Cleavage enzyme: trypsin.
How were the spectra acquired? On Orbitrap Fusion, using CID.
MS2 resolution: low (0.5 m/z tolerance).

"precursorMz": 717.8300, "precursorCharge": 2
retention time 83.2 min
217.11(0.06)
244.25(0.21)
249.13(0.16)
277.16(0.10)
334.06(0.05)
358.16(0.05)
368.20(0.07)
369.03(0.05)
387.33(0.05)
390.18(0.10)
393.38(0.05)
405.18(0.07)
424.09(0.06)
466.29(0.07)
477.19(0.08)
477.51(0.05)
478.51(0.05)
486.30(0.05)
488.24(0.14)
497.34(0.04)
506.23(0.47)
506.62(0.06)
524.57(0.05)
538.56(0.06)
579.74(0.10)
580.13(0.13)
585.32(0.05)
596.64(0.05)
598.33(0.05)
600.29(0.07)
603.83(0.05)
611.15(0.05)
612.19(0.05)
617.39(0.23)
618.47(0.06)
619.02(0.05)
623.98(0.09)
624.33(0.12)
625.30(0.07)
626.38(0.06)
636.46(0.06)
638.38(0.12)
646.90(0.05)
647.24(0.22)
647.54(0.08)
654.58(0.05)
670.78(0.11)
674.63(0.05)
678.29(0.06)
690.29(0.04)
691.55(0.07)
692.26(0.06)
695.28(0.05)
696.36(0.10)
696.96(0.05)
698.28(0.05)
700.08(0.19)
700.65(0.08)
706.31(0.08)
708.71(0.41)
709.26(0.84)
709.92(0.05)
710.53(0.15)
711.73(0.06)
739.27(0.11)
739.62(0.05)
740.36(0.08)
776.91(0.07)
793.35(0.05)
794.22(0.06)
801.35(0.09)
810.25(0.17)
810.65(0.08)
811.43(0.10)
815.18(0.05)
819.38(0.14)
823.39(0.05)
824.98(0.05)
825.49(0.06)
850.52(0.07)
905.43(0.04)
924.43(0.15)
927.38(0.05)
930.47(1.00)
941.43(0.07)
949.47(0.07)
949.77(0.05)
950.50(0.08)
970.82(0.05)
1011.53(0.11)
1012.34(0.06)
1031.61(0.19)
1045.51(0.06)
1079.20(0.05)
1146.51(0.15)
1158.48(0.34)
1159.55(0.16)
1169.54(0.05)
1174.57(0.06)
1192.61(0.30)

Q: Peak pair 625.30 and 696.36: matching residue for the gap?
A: That is a gap of 71.06, so it matches alanine (A) (residue mass 71.04).

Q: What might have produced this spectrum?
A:
1) YIFSNADFSSAGR [confident, 99%]

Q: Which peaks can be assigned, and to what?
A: 249.13 = a2; 277.16 = b2; 390.18 = y4; 477.19 = y5; 506.23 = y10^2+; 579.74 = y11^2+; 624.33 = y6; 625.30 = b5; 678.29 = b6-H2O; 696.36 = b6; 709.26 = precursor-H2O^2+; 739.27 = y7; 810.25 = y8; 924.43 = y9; 930.47 = a8; 941.43 = b8-NH3; 1011.53 = y10; 1012.34 = y10 13C; 1045.51 = b9; 1158.48 = y11; 1159.55 = y11 13C

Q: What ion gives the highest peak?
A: The ion at m/z 930.47 is a8, corresponding to the first 8 residues (YIFSNADF), charge 1+, minus CO.